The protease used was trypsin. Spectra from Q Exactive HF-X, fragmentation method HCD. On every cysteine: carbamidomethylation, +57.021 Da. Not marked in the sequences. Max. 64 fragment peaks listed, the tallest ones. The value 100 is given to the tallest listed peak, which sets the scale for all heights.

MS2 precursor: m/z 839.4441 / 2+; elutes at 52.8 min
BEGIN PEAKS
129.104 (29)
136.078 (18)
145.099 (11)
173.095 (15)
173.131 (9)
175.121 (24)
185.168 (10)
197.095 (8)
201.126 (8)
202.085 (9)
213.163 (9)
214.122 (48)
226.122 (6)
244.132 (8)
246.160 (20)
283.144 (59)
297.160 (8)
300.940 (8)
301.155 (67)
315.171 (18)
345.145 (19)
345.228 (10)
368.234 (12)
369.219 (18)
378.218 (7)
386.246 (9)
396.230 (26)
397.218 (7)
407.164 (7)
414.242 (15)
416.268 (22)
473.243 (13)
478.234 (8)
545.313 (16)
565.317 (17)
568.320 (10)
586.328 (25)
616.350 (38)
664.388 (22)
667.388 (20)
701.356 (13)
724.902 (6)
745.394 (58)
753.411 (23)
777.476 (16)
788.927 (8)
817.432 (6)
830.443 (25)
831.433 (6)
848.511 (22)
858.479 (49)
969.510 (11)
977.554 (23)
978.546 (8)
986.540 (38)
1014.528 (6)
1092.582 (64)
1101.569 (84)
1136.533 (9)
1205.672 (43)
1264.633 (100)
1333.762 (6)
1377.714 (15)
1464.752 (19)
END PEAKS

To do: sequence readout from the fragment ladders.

Precursor: m/z 839.4441; charge: 2+; neutral mass: 1676.874 Da.

Take water plus a proton (19.018) as the start and read the y series from the C-terminus:
y1 175.121: +156.103 = R
y2 246.160: +71.039 = A
y3 345.228: +99.068 = V
y4 416.268: +71.040 = A
y5 545.313: +129.045 = E
y6 616.350: +71.037 = A
y7 745.394: +129.044 = E
y8 858.479: +113.085 = L/I
y9 986.540: +128.061 = Q
y10 1101.569: +115.029 = D
y11 1264.633: +163.064 = Y
y12 1377.714: +113.081 = L/I
y13 1464.752: +87.038 = S
Gap from the last y ion to MH+: 213.13 = maybe G + R, or N + V; order not shown

The b ladder begins at 1.007 (a proton) and is read from the N-terminus:
b2 214.122: +213.115 = maybe G + R, or N + V; order not shown
b3 301.155: +87.033 = S
b4 414.242: +113.087 = L/I

Partial sequence: <213.115>SLYDQLEAEAVAR. L = Leu or Ile.

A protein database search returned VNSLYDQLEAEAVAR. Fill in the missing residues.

213.115: VN, 213.111 by calculation
The peptide's calculated mass is 1676.837 Da.

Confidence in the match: 90%
Matched peaks:
| m/z | ion |
|---|---|
| 136.078 | immonium Y |
| 173.131 | SL-CO internal |
| 175.121 | y1 |
| 197.095 | b2-NH3 |
| 201.126 | SL internal |
| 202.085 | NS internal |
| 214.122 | b2 |
| 246.160 | y2 |
| 283.144 | b3-H2O |
| 297.160 | NSL-H2O internal |
| 301.155 | b3 |
| 315.171 | NSL internal |
| 345.228 | y3 |
| 386.246 | a4 |
| 396.230 | b4-H2O |
| 397.218 | b4-NH3 |
| 407.164 | YDQ internal |
| 414.242 | b4 |
| 416.268 | y4 |
| 478.234 | NSLY internal |
| 545.313 | y5 |
| 616.350 | y6 |
| 745.394 | y7 |
| 858.479 | y8 |
| 969.510 | y9-NH3 |
| 986.540 | y9 |
| 1101.569 | y10 |
| 1264.633 | y11 |
| 1377.714 | y12 |
| 1464.752 | y13 |